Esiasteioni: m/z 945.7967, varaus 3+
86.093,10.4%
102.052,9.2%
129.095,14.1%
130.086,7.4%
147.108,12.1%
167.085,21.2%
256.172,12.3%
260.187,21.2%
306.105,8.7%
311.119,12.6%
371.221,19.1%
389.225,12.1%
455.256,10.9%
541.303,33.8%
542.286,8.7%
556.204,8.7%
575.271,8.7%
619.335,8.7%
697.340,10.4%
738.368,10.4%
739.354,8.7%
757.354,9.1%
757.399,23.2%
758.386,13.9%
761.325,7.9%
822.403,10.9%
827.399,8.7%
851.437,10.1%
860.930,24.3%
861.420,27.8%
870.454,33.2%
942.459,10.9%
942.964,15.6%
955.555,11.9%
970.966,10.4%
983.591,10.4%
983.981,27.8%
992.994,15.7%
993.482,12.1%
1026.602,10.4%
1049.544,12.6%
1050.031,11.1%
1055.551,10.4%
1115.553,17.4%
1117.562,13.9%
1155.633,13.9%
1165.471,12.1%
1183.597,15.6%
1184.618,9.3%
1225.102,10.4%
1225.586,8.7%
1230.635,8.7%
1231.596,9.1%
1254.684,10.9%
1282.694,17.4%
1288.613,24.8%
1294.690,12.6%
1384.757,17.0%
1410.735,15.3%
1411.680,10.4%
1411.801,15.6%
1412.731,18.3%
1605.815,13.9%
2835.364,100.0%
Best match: VRLGDTDLIAEVEH[Carbamidomethyl]DYTIYGEELK
Assignment confidence: speculative, 25%
Runners-up: VRLGDTDLIAEVE[Carbamidomethyl]HDYTIYGEELK (speculative, 5%)
These differ only in where the modification sits.
What each peak is for the first candidate:
m/z 738.368: y6
m/z 851.437: y7
m/z 1115.553: y9
m/z 256.172: b2
m/z 541.303: b5
m/z 870.454: b8
m/z 1282.694: b12
m/z 1605.815: b14
m/z 860.930: b15 2+
m/z 942.459: b16 2+
m/z 992.994: b17 2+
m/z 1049.544: b18 2+
m/z 1288.613: b22 2+
m/z 130.086: y1-NH3
m/z 1225.586: y21-NH3 2+
m/z 983.981: b17-H2O 2+
m/z 942.964: b16 2+ iso1

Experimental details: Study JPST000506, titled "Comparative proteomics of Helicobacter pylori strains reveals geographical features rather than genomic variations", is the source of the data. Sample conditions: organism: Helicobacter pylori. The proteins underwent trypsin digestion.